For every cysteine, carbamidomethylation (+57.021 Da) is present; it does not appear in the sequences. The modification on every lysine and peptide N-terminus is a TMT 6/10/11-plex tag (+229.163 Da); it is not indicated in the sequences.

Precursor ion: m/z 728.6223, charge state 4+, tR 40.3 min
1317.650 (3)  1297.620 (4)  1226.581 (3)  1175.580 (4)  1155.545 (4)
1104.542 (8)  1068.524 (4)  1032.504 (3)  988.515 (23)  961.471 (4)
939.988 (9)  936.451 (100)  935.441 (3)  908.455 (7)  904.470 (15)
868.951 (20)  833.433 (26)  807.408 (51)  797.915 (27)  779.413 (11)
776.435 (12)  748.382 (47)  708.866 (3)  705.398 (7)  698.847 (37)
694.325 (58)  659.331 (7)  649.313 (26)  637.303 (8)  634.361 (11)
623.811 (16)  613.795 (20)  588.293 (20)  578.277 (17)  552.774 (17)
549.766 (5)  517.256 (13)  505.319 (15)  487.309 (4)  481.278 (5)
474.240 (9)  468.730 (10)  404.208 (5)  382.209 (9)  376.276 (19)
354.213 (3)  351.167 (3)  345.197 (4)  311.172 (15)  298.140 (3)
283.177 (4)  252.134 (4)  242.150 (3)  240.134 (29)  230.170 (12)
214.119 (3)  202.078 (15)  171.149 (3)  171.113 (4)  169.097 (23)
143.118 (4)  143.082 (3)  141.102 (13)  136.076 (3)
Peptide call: DEYGIEPAAAAVVVAAGGAGDAAEEK plus a sodium ion in place of a proton (+21.982 Da), site not determined
Estimated confidence: highly likely
Source protein: Large ribosomal subunit protein bL12 (rplL, A0A411DIF4)
Location: 28-53
Observed mass: 2910.460 Da
Peak annotations: y1 +K at 376.276, y2 +E at 505.319, y3 +E at 634.361, y4 +A at 705.398, y5 +A at 776.435, y9^2+ at 549.766, y10 +G at 1155.545, y10^2+ at 578.277, y11 +A at 1226.581, y11^2+ at 613.795, y12 +A at 1297.620, y12^2+ at 649.313, y13^2+ +V at 698.847, y14^2+ +V at 748.382, y15^2+ +V at 797.915, y16^2+ +A at 833.433, y17^2+ +A at 868.951, y18^2+ +A at 904.470, y19^2+ +A at 939.988, y20^2+ +P at 988.515, b1 +D at 345.197, b2 +E at 474.240, b3 +Y at 637.303, b4 +G at 694.325, b5 +I at 807.408, b6 +E at 936.451, b8 +PA at 1104.542, b9 +A at 1175.580, b11 +AA at 1317.650, y2-18 at 487.309, a5 at 779.413, a6 at 908.455, int PA-28 at 141.102, int AA at 143.082, int GI-28 at 143.118, int PA at 169.097, int GI at 171.113, int AAA at 214.119, int PAA at 240.134, int AAV at 242.150, int EPA at 298.140, int PAAA at 311.172, int PAAAA at 382.209, int PAAAAV at 481.278, immonium Y at 136.076, cleaved tag at 230.170

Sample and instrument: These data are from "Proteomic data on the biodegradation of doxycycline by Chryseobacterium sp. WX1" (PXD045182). The sample comes from Chryseobacterium sp. P567. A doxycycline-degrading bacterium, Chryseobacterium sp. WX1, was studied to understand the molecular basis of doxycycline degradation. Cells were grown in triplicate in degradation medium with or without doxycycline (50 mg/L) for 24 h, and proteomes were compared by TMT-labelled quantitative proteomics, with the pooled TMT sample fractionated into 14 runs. Sample conditions: strain: WX1; material: cells; time: 24 h; medium: doxycycline degradation medium. Protein digestion was performed with trypsin. Acquisition: HCD on Orbitrap Exploris 480.